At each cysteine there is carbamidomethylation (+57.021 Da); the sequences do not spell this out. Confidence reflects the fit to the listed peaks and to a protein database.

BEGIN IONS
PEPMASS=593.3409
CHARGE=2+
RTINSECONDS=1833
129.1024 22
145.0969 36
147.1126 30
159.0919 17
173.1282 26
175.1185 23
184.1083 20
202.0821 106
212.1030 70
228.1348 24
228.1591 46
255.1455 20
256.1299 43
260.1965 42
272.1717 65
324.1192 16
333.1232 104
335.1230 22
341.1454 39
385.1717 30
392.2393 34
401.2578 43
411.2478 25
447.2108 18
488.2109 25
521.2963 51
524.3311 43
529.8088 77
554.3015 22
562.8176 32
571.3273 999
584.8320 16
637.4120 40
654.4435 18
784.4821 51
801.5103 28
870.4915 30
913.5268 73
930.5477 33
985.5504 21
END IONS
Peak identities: 175.1185 y1 +R, 272.1717 y2 +P, 654.4435 y5 +LLR, 801.5103 y6 +F, 401.2578 y6^2+, 930.5477 y7 +E, 529.8088 y8^2+ +Q, 256.1299 b2 +[Delta:H(2)C(2)]-TQ, 385.1717 b3 +E, 255.1455 y2-NH3, 411.2478 y3-NH3, 524.3311 y4-NH3, 637.4120 y5-NH3, 784.4821 y6-NH3, 913.5268 y7-NH3, 521.2963 y8-NH3^2+, 228.1348 a2, 584.8320 p-NH3^2+
Peptide matches:
1. [Delta:H(2)C(2)]-TQEFLLRPR, 0.90
PTMs: an acetaldehyde adduct on the N-terminus
Precursor error: +0.6 ppm
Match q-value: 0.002
Protein match: Jacalin-type lectin domain-containing protein (A0A3Q2GVZ5)
Position in protein: 73-81
Protein's organism: Equus caballus
Measured neutral mass: 1184.667 Da

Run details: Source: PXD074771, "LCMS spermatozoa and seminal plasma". Material from Equus caballus was analysed. Recorded for this sample: material: seminal plasma. Proteolysis was carried out with trypsin. Mass spectrometer: Q Exactive HF. Fragmentation method: HCD.